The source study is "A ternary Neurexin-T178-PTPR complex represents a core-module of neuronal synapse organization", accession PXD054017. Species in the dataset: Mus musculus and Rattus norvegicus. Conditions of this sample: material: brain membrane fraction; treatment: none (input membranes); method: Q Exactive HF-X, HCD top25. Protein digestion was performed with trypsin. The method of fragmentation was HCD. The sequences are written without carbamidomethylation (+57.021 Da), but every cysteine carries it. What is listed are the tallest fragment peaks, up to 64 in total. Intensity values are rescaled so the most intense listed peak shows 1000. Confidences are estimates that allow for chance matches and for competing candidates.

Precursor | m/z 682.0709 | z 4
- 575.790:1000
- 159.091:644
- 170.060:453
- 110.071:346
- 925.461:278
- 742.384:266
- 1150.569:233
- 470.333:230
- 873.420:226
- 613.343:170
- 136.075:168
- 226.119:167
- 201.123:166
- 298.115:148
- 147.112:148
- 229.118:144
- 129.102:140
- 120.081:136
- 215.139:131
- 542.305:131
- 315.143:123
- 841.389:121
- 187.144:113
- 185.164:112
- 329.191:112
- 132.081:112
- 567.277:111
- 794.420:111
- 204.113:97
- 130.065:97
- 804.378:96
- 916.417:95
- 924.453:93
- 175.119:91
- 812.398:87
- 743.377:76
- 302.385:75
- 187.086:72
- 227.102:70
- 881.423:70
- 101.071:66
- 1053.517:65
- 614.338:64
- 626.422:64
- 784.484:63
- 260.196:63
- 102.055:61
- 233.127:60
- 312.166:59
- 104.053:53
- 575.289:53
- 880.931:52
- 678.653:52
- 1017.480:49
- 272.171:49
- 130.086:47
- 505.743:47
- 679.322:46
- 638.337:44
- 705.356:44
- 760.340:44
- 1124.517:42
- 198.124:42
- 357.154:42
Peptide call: WQYDVWSHDVTLANHMEAGGVPGR
Posterior probability: 99%
Other possibilities: none
Modified residues: none
Molecular formula: C121H173N35O36S
Theoretical neutral mass: 2724.2503 Da
Cleavages seen: 14 of 23
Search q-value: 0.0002
Measured neutral mass: 2724.254 Da
Fragment matches:
- 575.790:1000 (n/a)
- 159.091:644 (W immonium)
- 170.060:453 (n/a)
- 110.071:346 (H immonium)
- 925.461:278 (n/a)
- 742.384:266 (y8+)
- 1150.569:233 (n/a)
- 470.333:230 (n/a)
- 873.420:226 (y9+)
- 613.343:170 (y7+)
- 136.075:168 (Y immonium)
- 226.119:167 (n/a)
- 201.123:166 (n/a)
- 298.115:148 (b2-NH3+)
- 147.112:148 (n/a)
- 229.118:144 (n/a)
- 129.102:140 (n/a)
- 120.081:136 (n/a)
- 215.139:131 (n/a)
- 542.305:131 (y6+)
- 315.143:123 (b2+)
- 841.389:121 (n/a)
- 187.144:113 (n/a)
- 185.164:112 (n/a)
- 329.191:112 (y3+)
- 132.081:112 (n/a)
- 567.277:111 (n/a)
- 794.420:111 (n/a)
- 204.113:97 (n/a)
- 130.065:97 (n/a)
- 804.378:96 (y22+++)
- 916.417:95 (n/a)
- 924.453:93 (y18++)
- 175.119:91 (y1+)
- 812.398:87 (y16++)
- 743.377:76 (y8+ isotope)
- 302.385:75 (n/a)
- 187.086:72 (n/a)
- 227.102:70 (n/a)
- 881.423:70 (y17++ isotope)
- 101.071:66 (Q immonium)
- 1053.517:65 (n/a)
- 614.338:64 (y7+ isotope)
- 626.422:64 (n/a)
- 784.484:63 (n/a)
- 260.196:63 (n/a)
- 102.055:61 (E immonium)
- 233.127:60 (n/a)
- 312.166:59 (y3-NH3+)
- 104.053:53 (M immonium)
- 575.289:53 (n/a)
- 880.931:52 (y17++)
- 678.653:52 (y19+++)
- 1017.480:49 (y19++)
- 272.171:49 (n/a)
- 130.086:47 (n/a)
- 505.743:47 (y10++)
- 679.322:46 (n/a)
- 638.337:44 (n/a)
- 705.356:44 (y14++)
- 760.340:44 (n/a)
- 1124.517:42 (y11+)
- 198.124:42 (n/a)
- 357.154:42 (n/a)
Probable second peptide in the scan: LTPQMFQQLMK/2 at m/z 682.86, with y1+ 147.112, b2+ 215.139, y6+ 794.420, y7+ 925.461, y8+ 1053.517, y9+ 1150.569